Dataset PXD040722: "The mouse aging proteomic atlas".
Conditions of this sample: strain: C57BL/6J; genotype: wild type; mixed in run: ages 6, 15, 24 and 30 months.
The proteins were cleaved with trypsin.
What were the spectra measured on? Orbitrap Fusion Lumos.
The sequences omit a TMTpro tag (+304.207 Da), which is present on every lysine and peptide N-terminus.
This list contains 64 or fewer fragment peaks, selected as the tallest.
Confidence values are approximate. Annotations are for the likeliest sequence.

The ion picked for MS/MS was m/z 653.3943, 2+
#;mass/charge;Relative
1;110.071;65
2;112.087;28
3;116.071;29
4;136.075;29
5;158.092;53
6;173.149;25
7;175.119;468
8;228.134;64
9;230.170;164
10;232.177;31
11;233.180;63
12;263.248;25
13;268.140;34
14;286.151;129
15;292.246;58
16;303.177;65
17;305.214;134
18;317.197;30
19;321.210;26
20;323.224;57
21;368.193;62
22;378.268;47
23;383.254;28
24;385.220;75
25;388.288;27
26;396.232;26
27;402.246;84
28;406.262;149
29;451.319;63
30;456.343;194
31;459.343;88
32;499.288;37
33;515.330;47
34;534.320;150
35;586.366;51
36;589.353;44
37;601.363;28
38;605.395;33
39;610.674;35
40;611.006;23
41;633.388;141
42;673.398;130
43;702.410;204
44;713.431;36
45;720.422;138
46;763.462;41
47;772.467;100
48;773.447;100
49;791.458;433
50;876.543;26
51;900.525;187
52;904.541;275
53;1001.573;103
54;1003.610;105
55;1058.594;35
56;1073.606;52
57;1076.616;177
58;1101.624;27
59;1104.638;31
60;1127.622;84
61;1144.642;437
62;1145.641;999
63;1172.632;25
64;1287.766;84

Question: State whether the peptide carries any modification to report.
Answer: None to report.

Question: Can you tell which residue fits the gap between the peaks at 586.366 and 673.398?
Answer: The interval measures 87.032 and matches serine (S), residue mass 87.032.

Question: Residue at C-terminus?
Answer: Arginine, symbol R.

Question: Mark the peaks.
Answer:
y1	175.119
y2	303.177
y3	402.246
y4	515.330
y5	586.366
y6	673.398
y7	772.467
y8	900.525
b1	406.262
b2	534.320
b3	633.388
b4	720.422
b5	791.458
b6	904.541
b7	1003.610
y1-NH3	158.092
y2-NH3	286.151
y3-NH3	385.220
b4-H2O	702.410
b5-H2O	773.447
a1	378.268
a3	605.395
a5	763.462
a6	876.543
internal-QV	228.134
R-NH3 immonium	112.087
tag ion	305.214

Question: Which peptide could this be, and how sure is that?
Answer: TQVSAIVQR
How sure: secure

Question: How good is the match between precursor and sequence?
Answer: +0.3 ppm, based on a calculated m/z of 653.3941.

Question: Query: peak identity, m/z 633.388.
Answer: Ion: b3. m/z: 633.388. Corresponds to the first 3 residues (TQV), charge 1+.

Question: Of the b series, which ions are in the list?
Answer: b1, b2, b3, b4, b5, b6 and b7.

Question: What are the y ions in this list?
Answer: y1, y2, y3, y4, y5, y6, y7 and y8.